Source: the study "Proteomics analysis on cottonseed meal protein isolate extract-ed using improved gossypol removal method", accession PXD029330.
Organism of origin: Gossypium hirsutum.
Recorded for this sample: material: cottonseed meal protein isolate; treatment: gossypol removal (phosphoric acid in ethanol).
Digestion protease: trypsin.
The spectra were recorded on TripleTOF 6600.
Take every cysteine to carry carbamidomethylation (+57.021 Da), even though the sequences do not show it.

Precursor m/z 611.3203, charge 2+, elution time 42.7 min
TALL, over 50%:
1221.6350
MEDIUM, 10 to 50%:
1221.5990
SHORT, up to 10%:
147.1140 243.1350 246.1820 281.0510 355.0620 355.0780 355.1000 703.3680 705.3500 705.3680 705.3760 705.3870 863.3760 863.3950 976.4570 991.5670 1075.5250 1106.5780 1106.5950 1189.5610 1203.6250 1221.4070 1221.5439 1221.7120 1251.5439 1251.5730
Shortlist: {"DDDEKLFIVK": 0.90}
Modified residues: none; Monoisotopic mass: 1220.6289 Da; Protein match: Vicilin Pis v 3.0101 (LOC107931543, A0ABM2Z6I7); Location: 249-258; Measured neutral mass: 1220.626 Da
Fragment annotation: 147.1140 y1 | 246.1820 y2 | 863.3760 b7 | 976.4570 b8 | 991.5670 y8 | 1075.5250 b9 | 1106.5950 y9 | 1221.6350 prec